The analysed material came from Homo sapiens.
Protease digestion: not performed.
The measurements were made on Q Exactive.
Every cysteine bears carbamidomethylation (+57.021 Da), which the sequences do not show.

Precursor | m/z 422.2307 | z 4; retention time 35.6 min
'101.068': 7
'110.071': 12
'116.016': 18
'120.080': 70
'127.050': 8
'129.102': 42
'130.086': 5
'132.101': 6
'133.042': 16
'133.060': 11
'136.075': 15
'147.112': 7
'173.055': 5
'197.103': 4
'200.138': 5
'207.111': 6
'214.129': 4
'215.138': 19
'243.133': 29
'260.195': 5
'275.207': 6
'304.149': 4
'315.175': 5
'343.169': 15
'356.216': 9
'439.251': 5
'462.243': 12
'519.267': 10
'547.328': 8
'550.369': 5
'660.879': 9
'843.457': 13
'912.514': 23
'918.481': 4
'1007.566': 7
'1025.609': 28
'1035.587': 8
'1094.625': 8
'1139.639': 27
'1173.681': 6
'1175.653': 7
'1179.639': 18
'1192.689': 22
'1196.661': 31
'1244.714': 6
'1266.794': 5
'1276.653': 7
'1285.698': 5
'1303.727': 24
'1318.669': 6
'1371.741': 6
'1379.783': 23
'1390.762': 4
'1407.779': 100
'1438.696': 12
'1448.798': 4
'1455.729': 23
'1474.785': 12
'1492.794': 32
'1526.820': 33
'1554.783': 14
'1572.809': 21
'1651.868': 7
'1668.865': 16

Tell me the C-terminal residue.
Leucine or isoleucine (L/I).

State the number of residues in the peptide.
Residue count: 14.

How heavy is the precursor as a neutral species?
1684.894 Da, obtained as 4 × (m/z − 1.00728).

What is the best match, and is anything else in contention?
GREFGNLTRMRHVI
Reliability: 99%
Could also be: nothing close

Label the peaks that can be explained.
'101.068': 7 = n/a
'110.071': 12 = Imm-H
'116.016': 18 = n/a
'120.080': 70 = Imm-F
'127.050': 8 = n/a
'129.102': 42 = n/a
'130.086': 5 = n/a
'132.101': 6 = y1
'133.042': 16 = n/a
'133.060': 11 = n/a
'136.075': 15 = n/a
'147.112': 7 = n/a
'173.055': 5 = n/a
'197.103': 4 = b2-NH3
'200.138': 5 = n/a
'207.111': 6 = n/a
'214.129': 4 = b2
'215.138': 19 = n/a
'243.133': 29 = n/a
'260.195': 5 = n/a
'275.207': 6 = n/a
'304.149': 4 = n/a
'315.175': 5 = a3
'343.169': 15 = b3
'356.216': 9 = n/a
'439.251': 5 = n/a
'462.243': 12 = n/a
'519.267': 10 = n/a
'547.328': 8 = n/a
'550.369': 5 = n/a
'660.879': 9 = n/a
'843.457': 13 = n/a
'912.514': 23 = y7
'918.481': 4 = n/a
'1007.566': 7 = n/a
'1025.609': 28 = n/a
'1035.587': 8 = n/a
'1094.625': 8 = n/a
'1139.639': 27 = y9
'1173.681': 6 = n/a
'1175.653': 7 = n/a
'1179.639': 18 = y10-NH3
'1192.689': 22 = n/a
'1196.661': 31 = y10
'1244.714': 6 = n/a
'1266.794': 5 = n/a
'1276.653': 7 = n/a
'1285.698': 5 = n/a
'1303.727': 24 = n/a
'1318.669': 6 = b11
'1371.741': 6 = n/a
'1379.783': 23 = n/a
'1390.762': 4 = n/a
'1407.779': 100 = n/a
'1438.696': 12 = b12-NH3
'1448.798': 4 = n/a
'1455.729': 23 = b12
'1474.785': 12 = n/a
'1492.794': 32 = n/a
'1526.820': 33 = n/a
'1554.783': 14 = b13
'1572.809': 21 = n/a
'1651.868': 7 = n/a
'1668.865': 16 = n/a

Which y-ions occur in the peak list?
y1, y7, y9 and y10.

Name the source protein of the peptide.
Cytochrome b-c1 complex subunit 8 (UQCRQ, O14949), residues 2 to 15.

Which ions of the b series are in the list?
b2, b3, b11, b12 and b13.

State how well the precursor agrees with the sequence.
Against the calculated m/z of 422.2309, the error is -0.4 ppm.